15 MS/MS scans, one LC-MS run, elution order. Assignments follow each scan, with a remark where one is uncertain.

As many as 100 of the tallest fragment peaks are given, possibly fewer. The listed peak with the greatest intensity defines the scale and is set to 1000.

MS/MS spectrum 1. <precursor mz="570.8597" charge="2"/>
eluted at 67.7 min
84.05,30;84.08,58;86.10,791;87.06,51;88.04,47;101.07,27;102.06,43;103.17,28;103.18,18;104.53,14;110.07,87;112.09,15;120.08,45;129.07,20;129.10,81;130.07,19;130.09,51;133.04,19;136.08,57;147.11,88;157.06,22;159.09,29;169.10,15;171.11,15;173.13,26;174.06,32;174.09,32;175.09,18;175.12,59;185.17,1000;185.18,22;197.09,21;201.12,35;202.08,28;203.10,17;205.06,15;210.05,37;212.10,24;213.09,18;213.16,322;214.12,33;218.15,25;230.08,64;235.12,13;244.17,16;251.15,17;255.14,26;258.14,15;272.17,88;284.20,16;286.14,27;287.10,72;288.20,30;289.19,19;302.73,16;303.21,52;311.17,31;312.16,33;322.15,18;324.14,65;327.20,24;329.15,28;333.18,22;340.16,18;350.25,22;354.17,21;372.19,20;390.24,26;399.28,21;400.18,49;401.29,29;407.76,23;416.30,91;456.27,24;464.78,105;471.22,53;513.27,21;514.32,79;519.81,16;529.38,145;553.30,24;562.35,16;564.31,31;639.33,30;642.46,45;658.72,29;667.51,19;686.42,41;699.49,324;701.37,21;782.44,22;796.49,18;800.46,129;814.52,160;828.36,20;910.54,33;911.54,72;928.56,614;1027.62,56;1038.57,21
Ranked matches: {"LVNDGLIIRK": "almost certain, 99%"}
PTMs: none
Peak identities: Imm-K-NH3 84.08, Imm-L/I 86.10, Imm-N 87.06, Imm-D 88.04, Imm-R-NH3 112.09, y1-H2O 129.10, y1-NH3 130.09, y1 147.11, GL internal 171.11, a2 185.17, ND-CO internal 202.08, b2 213.16, VN internal 214.12, ND internal 230.08, GLI internal 284.20, DGL internal 286.14, NDG internal 287.10, y2 303.21, b3 327.20, VND internal 329.15, y6^2 350.25, y3-NH3 399.28, NDGL internal 400.18, y7^2 407.76, y3 416.30, y8-NH3^2 456.27, y8^2 464.78, y9^2 514.32, y4 529.38, precursor-NH3^2 562.35, y5 642.46, y6 699.49, y7 814.52, y8-H2O 910.54, y8-NH3 911.54, y8 928.56, y9 1027.62

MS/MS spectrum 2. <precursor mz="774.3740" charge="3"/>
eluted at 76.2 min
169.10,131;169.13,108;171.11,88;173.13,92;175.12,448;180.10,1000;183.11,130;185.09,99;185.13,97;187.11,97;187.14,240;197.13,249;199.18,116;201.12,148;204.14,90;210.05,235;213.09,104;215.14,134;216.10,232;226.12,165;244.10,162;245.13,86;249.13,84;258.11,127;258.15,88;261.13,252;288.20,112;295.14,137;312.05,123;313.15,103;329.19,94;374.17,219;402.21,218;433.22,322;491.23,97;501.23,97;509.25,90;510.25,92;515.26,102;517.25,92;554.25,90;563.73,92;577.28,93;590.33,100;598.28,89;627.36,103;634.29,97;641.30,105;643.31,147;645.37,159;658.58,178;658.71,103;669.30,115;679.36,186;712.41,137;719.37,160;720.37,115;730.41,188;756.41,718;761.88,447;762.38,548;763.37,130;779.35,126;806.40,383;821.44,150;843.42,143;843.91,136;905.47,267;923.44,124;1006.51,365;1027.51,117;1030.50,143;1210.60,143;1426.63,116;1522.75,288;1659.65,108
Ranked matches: {"LM[Oxidation]SQGTYPGSAGFTVSETGERK as its M+2 isotope": "highly likely, 90%"}
PTMs: oxidation on M2
Peak identities: b2-CH4SO 197.13, GSA internal 216.10, b2 261.13, PGSA internal 313.15, PGSAGF internal 517.25, y5 590.33, b6 634.29, y6 719.37, y15^2 761.88, y15^2 M+1 762.38, b7-H2O 779.35, y7 806.40, y16^2 843.42, y8 905.47, y9 1006.51, y11 1210.60, y15 1522.75

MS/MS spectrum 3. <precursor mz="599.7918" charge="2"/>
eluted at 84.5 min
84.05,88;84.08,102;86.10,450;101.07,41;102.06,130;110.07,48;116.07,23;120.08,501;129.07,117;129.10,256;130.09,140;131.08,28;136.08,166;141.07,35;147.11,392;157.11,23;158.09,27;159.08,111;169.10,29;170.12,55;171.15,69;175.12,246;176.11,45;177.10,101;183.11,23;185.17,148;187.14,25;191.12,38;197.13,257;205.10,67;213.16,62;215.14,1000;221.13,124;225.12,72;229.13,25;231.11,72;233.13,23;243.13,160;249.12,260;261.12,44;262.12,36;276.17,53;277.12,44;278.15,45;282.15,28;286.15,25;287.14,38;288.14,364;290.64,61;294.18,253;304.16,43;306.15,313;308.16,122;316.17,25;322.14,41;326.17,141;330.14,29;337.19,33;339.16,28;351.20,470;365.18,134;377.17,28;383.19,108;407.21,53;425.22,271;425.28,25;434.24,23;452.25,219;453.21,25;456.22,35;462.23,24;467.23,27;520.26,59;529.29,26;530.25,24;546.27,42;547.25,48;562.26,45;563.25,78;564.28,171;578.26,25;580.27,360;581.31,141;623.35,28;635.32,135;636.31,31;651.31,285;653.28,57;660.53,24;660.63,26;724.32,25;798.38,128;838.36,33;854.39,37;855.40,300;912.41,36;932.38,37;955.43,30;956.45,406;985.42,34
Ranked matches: {"EITGFAP[Oxidation]YER": "more likely than not, 75%"}
Peak identities: Imm-E-H2O 84.05, Imm-L/I 86.10, a1 102.06, Imm-F 120.08, TG-CO internal 131.08, Imm-Y 136.08, TG-H2O internal 141.07, y1-H2O 157.11, y1-NH3 158.09, TG internal 159.08, y1 175.12, GF-CO internal 177.10, GF internal 205.10, a2 215.14, b2-H2O 225.12, b2 243.13, P[Oxidation]Y-CO internal 249.12, P[Oxidation]Y internal 277.12, y2-NH3 287.14, TGF-H2O internal 288.14, y2 304.16, TGF internal 306.15, b3-H2O 326.17, b4-H2O 383.19, y3 467.23, y4-H2O 562.26, y4-NH3 563.25, y4 580.27, y5 651.31, y6 798.38, y7 855.40, y8 956.45

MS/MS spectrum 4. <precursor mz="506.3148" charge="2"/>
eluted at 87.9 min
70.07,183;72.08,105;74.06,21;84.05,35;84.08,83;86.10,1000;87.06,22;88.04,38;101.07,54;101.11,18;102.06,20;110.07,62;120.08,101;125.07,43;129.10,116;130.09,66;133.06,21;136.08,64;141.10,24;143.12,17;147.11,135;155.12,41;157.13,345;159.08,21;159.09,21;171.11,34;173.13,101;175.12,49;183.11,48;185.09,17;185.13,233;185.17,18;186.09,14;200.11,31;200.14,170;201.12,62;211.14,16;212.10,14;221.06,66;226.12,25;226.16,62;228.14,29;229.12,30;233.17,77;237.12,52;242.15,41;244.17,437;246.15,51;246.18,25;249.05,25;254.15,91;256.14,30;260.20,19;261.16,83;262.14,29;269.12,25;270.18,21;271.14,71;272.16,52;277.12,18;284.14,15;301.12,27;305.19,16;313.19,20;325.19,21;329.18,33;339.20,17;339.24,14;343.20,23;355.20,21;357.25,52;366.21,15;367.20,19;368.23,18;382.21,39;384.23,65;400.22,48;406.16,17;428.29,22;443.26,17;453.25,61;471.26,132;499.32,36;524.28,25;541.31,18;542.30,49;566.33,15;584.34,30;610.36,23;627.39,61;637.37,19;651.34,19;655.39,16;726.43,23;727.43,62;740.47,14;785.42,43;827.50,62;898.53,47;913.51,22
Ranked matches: {"KNIN[Deamidated]LAPLK": "more likely than not, 65%", "KN[Deamidated]INLAPLK": "less likely, 10%"}
Peak identities (first sequence): Imm-P 70.07, Imm-K-NH3 84.08, Imm-L/I 86.10, Imm-N 87.06, a1 101.11, y1-H2O 129.10, y1-NH3 130.09, y1 147.11, b2-NH3 226.12, y2 260.20, b3-NH3 339.20, y3-H2O 339.24, y3 357.25, y4 428.29, a4 443.26, b4-H2O 453.25, b4 471.26, b5-H2O 566.33, b5 584.34, b6-H2O 637.37

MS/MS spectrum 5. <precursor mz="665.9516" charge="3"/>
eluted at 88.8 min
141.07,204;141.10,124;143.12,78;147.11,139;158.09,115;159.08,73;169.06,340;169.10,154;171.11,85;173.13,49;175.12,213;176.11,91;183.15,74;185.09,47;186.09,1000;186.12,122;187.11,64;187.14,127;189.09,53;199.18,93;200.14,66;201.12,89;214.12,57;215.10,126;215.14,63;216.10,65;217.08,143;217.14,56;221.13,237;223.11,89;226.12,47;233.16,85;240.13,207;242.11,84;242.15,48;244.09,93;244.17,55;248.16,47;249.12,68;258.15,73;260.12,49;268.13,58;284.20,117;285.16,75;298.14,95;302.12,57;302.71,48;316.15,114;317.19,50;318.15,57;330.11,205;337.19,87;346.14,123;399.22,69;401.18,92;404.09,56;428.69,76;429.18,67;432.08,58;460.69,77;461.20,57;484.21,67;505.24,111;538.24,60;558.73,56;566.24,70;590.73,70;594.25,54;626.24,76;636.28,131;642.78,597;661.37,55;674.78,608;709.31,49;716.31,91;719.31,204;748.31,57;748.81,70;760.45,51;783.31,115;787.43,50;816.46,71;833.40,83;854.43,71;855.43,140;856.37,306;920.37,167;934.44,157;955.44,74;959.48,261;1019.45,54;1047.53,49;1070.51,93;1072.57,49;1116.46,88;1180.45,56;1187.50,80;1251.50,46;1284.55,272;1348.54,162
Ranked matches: no reliable match

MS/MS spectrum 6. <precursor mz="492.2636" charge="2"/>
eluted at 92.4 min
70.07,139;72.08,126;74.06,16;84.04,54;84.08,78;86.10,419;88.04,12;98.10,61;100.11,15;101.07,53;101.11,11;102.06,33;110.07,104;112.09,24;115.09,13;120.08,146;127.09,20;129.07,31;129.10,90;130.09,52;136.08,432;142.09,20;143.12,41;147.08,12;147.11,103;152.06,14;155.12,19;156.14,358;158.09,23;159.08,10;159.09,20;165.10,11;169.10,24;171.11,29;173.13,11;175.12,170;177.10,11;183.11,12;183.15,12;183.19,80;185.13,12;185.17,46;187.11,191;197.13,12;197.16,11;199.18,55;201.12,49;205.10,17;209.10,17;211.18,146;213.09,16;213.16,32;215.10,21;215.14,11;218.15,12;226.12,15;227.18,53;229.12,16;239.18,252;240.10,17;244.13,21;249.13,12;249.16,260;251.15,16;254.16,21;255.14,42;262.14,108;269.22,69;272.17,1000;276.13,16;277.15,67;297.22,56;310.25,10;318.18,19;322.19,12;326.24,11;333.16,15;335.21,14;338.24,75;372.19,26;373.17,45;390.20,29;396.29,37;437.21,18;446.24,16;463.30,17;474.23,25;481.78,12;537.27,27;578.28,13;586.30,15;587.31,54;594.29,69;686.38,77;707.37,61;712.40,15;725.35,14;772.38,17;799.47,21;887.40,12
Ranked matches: {"YLIGFQN[Deamidated]K": "highly likely, 90%"}
PTMs: deamidation on N7
Peak identities: Imm-Q-NH3 84.04, Imm-K-NH3 84.08, Imm-L/I 86.10, Imm-Q 101.07, Imm-K 101.11, Imm-F 120.08, y1-H2O 129.10, y1-NH3 130.09, Imm-Y 136.08, y1 147.11, y2-H2O 244.13, a2 249.16, y2 262.14, b2 277.15, IGF internal 318.18, GFQ internal 333.16, y3-H2O 372.19, y3-NH3 373.17, y3 390.20, IGFQ internal 446.24, y4 537.27, y5 594.29, y6 707.37

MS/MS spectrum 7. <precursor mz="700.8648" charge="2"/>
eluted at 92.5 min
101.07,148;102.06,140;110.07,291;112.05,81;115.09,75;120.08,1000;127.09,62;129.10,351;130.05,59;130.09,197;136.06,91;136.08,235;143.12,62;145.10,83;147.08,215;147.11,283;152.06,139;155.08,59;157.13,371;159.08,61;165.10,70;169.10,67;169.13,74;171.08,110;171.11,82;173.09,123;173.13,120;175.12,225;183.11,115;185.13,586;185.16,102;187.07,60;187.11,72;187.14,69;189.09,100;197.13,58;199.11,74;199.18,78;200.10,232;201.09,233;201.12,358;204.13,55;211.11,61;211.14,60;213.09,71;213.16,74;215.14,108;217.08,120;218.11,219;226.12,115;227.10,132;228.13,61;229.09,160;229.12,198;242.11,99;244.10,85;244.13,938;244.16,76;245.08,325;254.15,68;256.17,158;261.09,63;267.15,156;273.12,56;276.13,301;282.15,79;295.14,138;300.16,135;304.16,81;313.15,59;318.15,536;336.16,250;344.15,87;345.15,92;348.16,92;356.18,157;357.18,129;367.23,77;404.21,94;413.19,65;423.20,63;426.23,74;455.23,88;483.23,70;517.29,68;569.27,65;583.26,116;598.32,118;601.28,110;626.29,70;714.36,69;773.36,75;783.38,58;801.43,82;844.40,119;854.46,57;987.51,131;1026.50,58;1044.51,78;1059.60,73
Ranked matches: {"LAATSLAFGHSTPQ": "almost certain, 99%"}
PTMs: none
Peak identities: Imm-Q 101.07, Imm-H 110.07, Imm-F 120.08, y1-NH3 130.05, y1 147.08, a2 157.13, b2 185.13, y2-H2O 226.12, y2-NH3 227.10, y2 244.13, b3 256.17, AFG internal 276.13, AFGH internal 413.19, b5-H2O 426.23, y5 569.27, y6 626.29, y7 773.36, y8 844.40, y10-H2O 1026.50, y10 1044.51

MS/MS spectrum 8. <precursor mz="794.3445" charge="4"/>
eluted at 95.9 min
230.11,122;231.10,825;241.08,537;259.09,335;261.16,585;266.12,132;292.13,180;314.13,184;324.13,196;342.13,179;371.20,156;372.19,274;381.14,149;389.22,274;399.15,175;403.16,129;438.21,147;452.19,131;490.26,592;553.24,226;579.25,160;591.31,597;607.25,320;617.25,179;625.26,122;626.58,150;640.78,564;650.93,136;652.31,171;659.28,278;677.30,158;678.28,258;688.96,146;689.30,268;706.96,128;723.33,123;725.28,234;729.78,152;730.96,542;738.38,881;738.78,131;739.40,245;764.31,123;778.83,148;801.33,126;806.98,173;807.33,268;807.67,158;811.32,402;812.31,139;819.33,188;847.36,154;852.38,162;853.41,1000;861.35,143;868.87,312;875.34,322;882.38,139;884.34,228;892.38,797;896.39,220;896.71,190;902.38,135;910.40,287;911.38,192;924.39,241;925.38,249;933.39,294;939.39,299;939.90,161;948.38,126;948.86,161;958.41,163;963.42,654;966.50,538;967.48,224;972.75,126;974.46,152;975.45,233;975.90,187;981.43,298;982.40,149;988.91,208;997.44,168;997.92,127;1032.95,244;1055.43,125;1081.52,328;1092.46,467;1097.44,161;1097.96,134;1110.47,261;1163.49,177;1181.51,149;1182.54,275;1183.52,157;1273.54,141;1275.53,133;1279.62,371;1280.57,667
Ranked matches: {"EETGAHADVAEAQEYQQPTDIDFTTQGGK plus a calcium ion in place of two protons (+37.947 Da), site not determined": "highly likely, 90%"}
Peak identities: TQ internal 230.11, a2 231.10, b2-H2O 241.08, b2 259.09, y3 261.16, GAH internal 266.12, YQ internal 292.13, PTD internal 314.13, b3-H2O 342.13, y4-H2O 371.20, y4-NH3 372.19, y4 389.22, b4-H2O 399.15, y5 490.26, y6 591.31, b6-H2O 607.25, b6 625.26, b7-H2O 678.28, b14-H2O^2 729.78, y7 738.38, b14^2 738.78, b8 811.32, y8 853.41, b16-H2O^2 875.34, b16^2 884.34, b9-H2O 892.38, y24^3 896.39, b9 910.40, y16-H2O^2 924.39, y16^2 933.39, b17^2 948.38, b10-H2O 963.42, y9 966.50, y27^3 972.75, b10 981.43, y17-NH3^2 988.91, y17^2 997.44, y18^2 1032.95, y10 1081.52, b11-H2O 1092.46, b11 1110.47, b12-H2O 1163.49, b12 1181.51, y21^2 1182.54, y23^2 1275.53, y12 1279.62

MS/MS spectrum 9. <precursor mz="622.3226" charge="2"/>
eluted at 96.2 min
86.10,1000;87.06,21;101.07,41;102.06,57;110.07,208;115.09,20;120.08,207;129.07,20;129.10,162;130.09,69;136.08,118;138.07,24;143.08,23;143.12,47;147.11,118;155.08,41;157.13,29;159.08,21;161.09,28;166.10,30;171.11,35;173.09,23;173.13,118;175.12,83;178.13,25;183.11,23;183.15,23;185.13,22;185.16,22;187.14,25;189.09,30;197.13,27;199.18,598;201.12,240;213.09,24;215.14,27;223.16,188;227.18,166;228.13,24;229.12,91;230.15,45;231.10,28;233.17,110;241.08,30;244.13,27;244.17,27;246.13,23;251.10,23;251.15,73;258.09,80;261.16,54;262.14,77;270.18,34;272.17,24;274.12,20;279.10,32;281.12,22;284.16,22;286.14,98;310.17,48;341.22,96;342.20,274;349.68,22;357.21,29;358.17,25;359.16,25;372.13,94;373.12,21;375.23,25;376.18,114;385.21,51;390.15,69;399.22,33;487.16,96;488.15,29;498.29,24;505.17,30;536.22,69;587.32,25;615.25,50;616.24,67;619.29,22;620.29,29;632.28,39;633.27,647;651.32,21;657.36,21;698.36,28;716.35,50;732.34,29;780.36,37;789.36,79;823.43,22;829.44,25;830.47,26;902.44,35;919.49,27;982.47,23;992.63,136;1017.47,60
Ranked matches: {"LIDIGVPC[Carbamidomethyl]NN[Deamidated]K": "about even, 60%", "LIDIGVPC[Carbamidomethyl]N[Deamidated]NK": "about even, 40%"}
Peak identities (first sequence): Imm-L/I 86.10, Imm-N 87.06, y1-H2O 129.10, y1-NH3 130.09, IG-CO internal 143.12, y1 147.11, IG internal 171.11, VP internal 197.13, a2 199.18, ID-CO internal 201.12, b2 227.18, ID internal 229.12, y2-H2O 244.13, PC[Carbamidomethyl] internal 258.09, y2 262.14, IGV internal 270.18, DIG internal 286.14, b3 342.20, y3-H2O 358.17, y3-NH3 359.16, PC[Carbamidomethyl]N internal 372.13, y3 376.18, DIGV internal 385.21, IDIG internal 399.22, PC[Carbamidomethyl]NN[Deamidated] internal 487.16, y4 536.22, y5-NH3 616.24, y5 633.27, y6 732.34, y7 789.36, y8 902.44, y9 1017.47

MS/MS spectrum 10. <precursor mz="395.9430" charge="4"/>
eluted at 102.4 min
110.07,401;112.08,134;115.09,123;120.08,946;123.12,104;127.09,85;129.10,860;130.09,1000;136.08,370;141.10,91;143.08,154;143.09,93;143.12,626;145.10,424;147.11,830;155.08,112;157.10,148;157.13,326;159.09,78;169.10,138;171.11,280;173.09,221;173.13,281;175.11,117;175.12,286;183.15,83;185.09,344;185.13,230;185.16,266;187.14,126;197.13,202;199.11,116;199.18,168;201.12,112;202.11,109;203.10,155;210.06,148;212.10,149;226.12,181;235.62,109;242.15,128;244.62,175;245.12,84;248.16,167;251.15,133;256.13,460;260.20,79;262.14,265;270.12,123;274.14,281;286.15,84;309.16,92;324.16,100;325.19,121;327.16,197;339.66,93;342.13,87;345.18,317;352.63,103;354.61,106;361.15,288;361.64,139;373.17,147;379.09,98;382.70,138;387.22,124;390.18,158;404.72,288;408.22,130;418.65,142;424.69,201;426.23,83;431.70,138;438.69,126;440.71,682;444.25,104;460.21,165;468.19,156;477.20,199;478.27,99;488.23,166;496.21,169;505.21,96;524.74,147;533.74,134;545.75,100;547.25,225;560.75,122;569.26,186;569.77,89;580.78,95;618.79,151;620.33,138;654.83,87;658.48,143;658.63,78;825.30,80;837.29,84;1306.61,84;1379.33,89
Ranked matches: {"TTAAVALVDVNPEDK and a calcium ion in place of two protons (+37.947 Da), position not fixed by the fragments": "highly likely, 90%"}
Peak identities: y1-H2O 129.10, y1-NH3 130.09, y1 147.11, a2 175.11, b2-H2O 185.09, b2 203.10, y4-H2O^2 235.62, AAV internal 242.15, y4^2 244.62, b3-H2O 256.13, y2 262.14, b3 274.14, b4-H2O 327.16, PED internal 342.13, b4 345.18, y3-H2O 373.17, y7-H2O^2 418.65, b5-H2O 426.23, y8-H2O^2 468.19, y8^2 477.20, y4 488.23, y9^2 533.74, y10^2 569.26, y11^2 618.79, y7-NH3 837.29

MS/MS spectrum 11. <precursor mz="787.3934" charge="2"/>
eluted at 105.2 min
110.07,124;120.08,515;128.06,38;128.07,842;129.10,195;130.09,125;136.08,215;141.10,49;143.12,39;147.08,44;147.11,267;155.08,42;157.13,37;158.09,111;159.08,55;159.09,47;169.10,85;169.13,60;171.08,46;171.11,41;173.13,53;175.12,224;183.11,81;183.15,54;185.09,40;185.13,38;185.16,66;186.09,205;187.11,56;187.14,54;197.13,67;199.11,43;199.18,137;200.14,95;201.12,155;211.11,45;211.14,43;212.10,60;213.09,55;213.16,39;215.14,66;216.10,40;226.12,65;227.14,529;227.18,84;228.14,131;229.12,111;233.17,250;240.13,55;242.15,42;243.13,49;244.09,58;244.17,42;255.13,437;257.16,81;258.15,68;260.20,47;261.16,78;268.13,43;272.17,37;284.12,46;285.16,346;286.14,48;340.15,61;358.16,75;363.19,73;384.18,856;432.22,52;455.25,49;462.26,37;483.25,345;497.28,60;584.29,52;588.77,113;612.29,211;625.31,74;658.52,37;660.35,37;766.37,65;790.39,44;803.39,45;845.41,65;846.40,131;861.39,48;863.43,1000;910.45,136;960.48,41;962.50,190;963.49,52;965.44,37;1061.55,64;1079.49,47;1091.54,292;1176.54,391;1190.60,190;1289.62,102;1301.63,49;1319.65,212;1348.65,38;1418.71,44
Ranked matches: {"NAVLPNSW[Dioxidation]YPAGPR": "highly likely, 90%"}
PTMs: dioxidation on W8
Peak identities: Imm-Y 136.08, a2 158.09, Imm-W 159.09, y1 175.12, b2 186.09, a3 257.16, b3-NH3 268.13, y2 272.17, b3 285.16, y5 497.28, y10^2 588.77, y6 660.35, y7-NH3 861.39, y8 965.44, y9 1079.49, y10 1176.54, y11 1289.62

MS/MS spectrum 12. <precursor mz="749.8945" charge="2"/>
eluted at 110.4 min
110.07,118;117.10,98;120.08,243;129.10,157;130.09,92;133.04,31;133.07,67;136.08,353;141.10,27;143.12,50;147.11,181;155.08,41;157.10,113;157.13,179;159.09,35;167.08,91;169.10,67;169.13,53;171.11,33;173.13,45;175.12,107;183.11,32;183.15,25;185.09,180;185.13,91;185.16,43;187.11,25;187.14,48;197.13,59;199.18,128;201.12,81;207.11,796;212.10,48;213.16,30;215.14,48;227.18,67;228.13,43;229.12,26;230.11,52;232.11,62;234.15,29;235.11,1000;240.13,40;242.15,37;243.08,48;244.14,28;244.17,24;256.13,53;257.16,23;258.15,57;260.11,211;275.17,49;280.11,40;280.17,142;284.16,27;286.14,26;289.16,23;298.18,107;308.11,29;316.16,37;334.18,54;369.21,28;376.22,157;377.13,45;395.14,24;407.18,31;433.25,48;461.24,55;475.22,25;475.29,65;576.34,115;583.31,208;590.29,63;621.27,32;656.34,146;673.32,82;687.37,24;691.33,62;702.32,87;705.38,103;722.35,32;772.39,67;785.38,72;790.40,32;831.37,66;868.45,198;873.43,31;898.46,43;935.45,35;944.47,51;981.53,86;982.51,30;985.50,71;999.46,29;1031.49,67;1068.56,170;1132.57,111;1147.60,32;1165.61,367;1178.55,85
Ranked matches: {"AYVPSLYETVTQK": "almost certain, 99%"}
PTMs: none
Peak identities: y1-H2O 129.10, y1-NH3 130.09, Imm-Y 136.08, y1 147.11, PS-CO internal 157.10, PS-H2O internal 167.08, VP-CO internal 169.13, SL-CO internal 173.13, SL-H2O internal 183.11, PS internal 185.09, VP internal 197.13, SL internal 201.12, a2 207.11, TQ-H2O internal 212.10, TQ internal 230.11, b2 235.11, y2-H2O 257.16, y2-NH3 258.15, y2 275.17, PSL-H2O internal 280.17, VPS internal 284.16, PSL internal 298.18, b3-H2O 316.16, b3 334.18, y3 376.22, PSLY internal 461.24, y4 475.29, y5 576.34, y10^2 583.31, PSLYE internal 590.29, y6-H2O 687.37, PSLYET internal 691.33, y6 705.38, y7 868.45, y8 981.53, y9 1068.56, y10-H2O 1147.60, y10 1165.61

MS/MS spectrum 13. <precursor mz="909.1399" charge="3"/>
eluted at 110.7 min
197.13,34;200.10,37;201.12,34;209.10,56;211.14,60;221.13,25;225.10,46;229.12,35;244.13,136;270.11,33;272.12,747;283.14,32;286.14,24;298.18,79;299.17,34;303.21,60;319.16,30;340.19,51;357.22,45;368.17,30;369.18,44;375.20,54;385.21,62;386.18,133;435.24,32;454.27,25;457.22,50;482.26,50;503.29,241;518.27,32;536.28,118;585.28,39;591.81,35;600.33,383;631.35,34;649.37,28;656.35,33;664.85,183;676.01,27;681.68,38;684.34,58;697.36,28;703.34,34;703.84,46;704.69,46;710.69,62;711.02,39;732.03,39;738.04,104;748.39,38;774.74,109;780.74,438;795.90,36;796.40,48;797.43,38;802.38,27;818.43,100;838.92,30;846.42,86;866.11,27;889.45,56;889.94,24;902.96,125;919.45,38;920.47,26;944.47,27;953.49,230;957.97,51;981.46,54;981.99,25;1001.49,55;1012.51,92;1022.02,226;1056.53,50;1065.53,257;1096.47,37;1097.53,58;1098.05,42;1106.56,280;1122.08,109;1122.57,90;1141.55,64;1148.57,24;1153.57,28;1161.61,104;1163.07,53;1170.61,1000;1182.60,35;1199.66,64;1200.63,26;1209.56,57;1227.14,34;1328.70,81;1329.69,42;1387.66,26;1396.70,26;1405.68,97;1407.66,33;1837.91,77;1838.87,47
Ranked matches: {"GDVLPLSHTITFDEPRQVTDAERK as its M+1 isotope": "almost certain, 99%"}
PTMs: none
Peak identities: LS internal 201.12, LP internal 211.14, SH internal 225.10, a3 244.13, b3 272.12, PLS internal 298.18, y2 303.21, a4 357.22, b4 385.21, PLSH internal 435.24, a5 454.27, b5 482.26, y4 503.29, PLSHT internal 536.28, y10-NH3^2 591.81, y10^2 600.33, PLSHTI internal 649.37, y11^2 664.85, PRQVTD internal 697.36, y13^2 795.90, y13^2 M+1 796.40, y7 818.43, y14^2 846.42, y15^2 902.96, b9 920.47, y16-H2O^2 944.47, y16^2 953.49, y17^2 1022.02, y18-H2O^2 1056.53, y18^2 1065.53, y19^2 1122.08, y20-H2O^2 1161.61, y20^2 1170.61, y10 1199.66, y21^2 1227.14, y11 1328.70, b13 1396.70

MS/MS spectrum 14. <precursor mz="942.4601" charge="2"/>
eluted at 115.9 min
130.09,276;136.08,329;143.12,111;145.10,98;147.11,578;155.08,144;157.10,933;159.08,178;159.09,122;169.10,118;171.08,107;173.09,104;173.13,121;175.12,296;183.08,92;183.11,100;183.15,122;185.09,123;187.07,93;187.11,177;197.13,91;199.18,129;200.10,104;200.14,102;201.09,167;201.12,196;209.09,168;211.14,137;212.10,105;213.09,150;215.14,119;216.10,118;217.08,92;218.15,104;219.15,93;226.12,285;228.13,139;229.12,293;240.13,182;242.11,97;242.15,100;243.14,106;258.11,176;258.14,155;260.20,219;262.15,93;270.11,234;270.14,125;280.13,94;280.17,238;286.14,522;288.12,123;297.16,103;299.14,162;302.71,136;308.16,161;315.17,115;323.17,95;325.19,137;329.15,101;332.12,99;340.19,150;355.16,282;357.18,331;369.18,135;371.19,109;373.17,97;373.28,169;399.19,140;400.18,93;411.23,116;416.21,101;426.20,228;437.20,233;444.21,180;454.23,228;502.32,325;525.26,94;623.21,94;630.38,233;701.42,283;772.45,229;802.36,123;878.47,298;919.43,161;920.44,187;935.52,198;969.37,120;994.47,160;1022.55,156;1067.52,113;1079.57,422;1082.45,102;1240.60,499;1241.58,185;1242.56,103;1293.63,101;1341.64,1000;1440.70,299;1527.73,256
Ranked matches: no confident match

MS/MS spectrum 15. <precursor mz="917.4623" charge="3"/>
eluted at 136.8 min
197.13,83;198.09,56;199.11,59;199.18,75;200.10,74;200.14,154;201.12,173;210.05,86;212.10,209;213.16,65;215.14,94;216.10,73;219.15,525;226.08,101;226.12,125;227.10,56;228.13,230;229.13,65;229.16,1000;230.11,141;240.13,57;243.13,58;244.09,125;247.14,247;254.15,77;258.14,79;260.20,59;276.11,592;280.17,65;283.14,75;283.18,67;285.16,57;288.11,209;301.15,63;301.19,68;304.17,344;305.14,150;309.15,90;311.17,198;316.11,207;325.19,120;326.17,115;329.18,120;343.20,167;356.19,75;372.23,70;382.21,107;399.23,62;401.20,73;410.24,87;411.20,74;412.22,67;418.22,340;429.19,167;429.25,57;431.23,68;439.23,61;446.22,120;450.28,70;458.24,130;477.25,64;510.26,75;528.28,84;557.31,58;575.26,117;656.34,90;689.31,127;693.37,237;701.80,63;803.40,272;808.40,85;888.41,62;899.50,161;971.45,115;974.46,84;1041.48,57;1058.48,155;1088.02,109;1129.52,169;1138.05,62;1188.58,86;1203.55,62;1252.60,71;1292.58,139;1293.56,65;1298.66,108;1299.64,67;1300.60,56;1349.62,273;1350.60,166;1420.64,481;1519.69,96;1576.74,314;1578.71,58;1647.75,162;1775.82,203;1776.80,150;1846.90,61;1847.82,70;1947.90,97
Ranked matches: {"FVGATVGAVTAGAAGVAGYASYDNEFRK as its M+1 isotope": "almost certain, 99%"}
PTMs: none
Peak identities: AGA internal 200.10, GAT-H2O internal 212.10, a2 219.15, VGA internal 228.13, b2-H2O 229.13, GAT internal 230.11, TVG-H2O internal 240.13, b2 247.14, TVG internal 258.14, GVAG internal 285.16, b3 304.17, VGAT internal 329.18, AVTA internal 343.20, y3 450.28, b5-H2O 458.24, b6-H2O 557.31, y5 693.37, y6 808.40, y17^2 888.41, y7 971.45, y19^2 974.46, y8-NH3 1041.48, y8 1058.48, y22^2 1088.02, y9 1129.52, y10 1292.58, y11 1349.62, y12 1420.64, y13 1519.69, y14 1576.74, y15 1647.75, y17 1775.82, y18 1846.90, y19 1947.90

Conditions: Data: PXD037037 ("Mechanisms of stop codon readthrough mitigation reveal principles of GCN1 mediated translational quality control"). The study's record names Caenorhabditis elegans and Homo sapiens. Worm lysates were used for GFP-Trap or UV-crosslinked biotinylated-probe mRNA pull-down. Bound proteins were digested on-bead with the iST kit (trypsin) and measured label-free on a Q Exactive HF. The peptides come from proteins digested with trypsin. Mass spectrometer Q Exactive HF, fragmentation HCD.